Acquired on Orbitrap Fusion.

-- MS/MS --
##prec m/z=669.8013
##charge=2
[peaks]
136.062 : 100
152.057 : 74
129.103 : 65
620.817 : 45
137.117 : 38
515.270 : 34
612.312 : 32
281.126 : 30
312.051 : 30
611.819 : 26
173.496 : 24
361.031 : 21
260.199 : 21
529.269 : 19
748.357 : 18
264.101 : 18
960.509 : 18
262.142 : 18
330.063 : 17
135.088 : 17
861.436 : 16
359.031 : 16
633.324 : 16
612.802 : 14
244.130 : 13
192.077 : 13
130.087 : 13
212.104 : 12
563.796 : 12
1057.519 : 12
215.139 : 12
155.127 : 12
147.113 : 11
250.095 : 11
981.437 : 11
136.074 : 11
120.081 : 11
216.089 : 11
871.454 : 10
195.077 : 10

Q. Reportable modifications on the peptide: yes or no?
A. Yes; phosphorylation on S3.

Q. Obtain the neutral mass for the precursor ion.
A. Neutral mass = 2 × (m/z − 1.00728) = 1337.588 Da.

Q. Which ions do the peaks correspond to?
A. 262.14 -> y2 | 633.32 -> y5 | 748.36 -> y6 | 861.44 -> y7 | 960.51 -> y8 | 212.10 -> b2 | 244.13 -> y2-H2O | 515.27 -> y9-H3PO4++ | 563.80 -> y10-H3PO4++ | 195.08 -> b2-NH3 | 281.13 -> b3-H3PO4 | 620.82 -> prec-H3PO4++

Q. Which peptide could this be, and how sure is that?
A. NPS[Phospho]VIDKQDKD
Conf.: confident, 99%

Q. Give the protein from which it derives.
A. Complex I assembly factor TIMMDC1, mitochondrial (TIMMDC1, Q9NPL8), residues 275 to 285.

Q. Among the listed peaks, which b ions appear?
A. b2.